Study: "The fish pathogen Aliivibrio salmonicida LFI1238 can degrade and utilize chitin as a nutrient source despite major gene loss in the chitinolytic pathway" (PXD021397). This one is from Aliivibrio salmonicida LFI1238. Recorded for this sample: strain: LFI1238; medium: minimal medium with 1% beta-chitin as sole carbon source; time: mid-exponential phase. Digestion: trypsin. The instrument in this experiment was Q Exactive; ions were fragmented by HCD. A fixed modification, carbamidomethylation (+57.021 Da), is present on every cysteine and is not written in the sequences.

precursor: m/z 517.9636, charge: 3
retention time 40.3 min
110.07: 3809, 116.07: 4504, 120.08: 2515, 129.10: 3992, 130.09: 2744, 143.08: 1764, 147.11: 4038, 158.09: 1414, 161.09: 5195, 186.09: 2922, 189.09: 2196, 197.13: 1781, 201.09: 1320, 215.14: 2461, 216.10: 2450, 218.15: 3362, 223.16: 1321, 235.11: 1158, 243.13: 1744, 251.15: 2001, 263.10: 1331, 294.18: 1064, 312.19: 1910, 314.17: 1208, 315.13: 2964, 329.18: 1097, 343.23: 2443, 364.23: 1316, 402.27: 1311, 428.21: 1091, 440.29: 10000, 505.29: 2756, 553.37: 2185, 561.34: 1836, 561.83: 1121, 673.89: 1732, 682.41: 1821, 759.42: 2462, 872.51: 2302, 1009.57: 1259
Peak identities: 110.07: imm(H), 129.10: y1-18, 130.09: y1-17, 147.11: y1, 161.09: a2, 189.09: b2, 218.15: y2, 314.17: internal IEA, 329.18: internal SQL, 364.23: internal LLH, 402.27: y4, 505.29: y9(2+), 561.83: y10(2+), 673.89: y12-17(2+), 759.42: y7, 872.51: y8, 1009.57: y9
Top hit: TSQLLHIDIEALAK
Estimated confidence: confident, 99%
Modifications: none | Chemical formula: C69H118N18O22 | Theoretical neutral mass: 1550.8668 Da | Precursor error: +1.4 ppm | Intensity explained: 44% | Neutral mass: 1550.869 Da | Order not shown by the fragments: T1-S2, Q3-L4, D8-E10, A11-L12
Further peaks fit a co-eluting peptide: NAEIAEELELPPVK (3+, m/z 517.95): 186.09: b2, 315.13: b3, 343.23: y3, 428.21: b4, 440.29: y4, 553.37: y5, 682.41: y6